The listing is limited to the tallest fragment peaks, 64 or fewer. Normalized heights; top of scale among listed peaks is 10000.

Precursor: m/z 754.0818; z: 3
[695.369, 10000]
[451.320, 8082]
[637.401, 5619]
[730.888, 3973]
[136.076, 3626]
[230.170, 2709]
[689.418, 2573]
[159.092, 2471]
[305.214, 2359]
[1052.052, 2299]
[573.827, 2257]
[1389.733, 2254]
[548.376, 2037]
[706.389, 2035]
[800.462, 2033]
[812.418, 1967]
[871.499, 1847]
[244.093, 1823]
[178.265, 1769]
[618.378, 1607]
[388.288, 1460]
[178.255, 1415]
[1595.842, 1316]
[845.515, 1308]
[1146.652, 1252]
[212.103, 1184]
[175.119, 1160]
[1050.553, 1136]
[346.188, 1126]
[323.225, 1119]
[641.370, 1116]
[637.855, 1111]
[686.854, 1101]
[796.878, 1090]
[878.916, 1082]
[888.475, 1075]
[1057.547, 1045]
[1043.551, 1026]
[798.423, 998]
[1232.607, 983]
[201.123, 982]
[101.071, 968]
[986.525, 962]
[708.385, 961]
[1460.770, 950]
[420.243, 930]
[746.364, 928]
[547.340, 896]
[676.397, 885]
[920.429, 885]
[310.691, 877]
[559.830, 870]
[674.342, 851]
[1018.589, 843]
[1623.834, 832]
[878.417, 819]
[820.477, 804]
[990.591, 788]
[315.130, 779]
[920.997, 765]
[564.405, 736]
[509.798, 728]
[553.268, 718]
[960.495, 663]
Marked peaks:
y1 451.32
y2 637.40
y3 800.46
y4 871.50
y5 986.53
y12++ 921.00
b1 420.24
b3++ 346.19
b6 1018.59
b6++ 509.80
b7 1146.65
b7++ 573.83
b8++ 637.86
b9 1389.73
b9++ 695.37
b10 1460.77
b10++ 730.89
b11 1623.83
b11++ 812.42
y2-NH3++ 310.69
b3-NH3 674.34
b5-NH3 888.48
b9-NH3++ 686.85
a6 990.59
a11 1595.84
int(QD) 244.09
int(QDA) 315.13
immonium Q 101.07
immonium Y 136.08
immonium W 159.09
intact tag 305.21
Best hit: [TMTpro]-DRDITLQQDAYWK[TMTpro]
P(correct): 99%
Mods: a TMTpro tag on the N-terminus and a TMTpro tag on K13
Molecular formula: C89[13C]14H160N22[15N]4O30
Explained intensity: 61%
Cleavages seen: 9 of 12
Source protein: Microtubule-associated protein 1A (Map1a, Q9QYR6)
Position in protein: 1658-1670
Observed mass: 2259.224 Da
Order taken from the database: R2-D3, I4-L6

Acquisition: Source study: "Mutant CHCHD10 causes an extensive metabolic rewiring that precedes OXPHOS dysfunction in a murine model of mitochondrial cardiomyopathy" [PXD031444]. Source organism: Mus musculus. Sample conditions: material: heart. Digestion enzyme: trypsin. Fragment spectra were generated by HCD and measured on Orbitrap Fusion Lumos.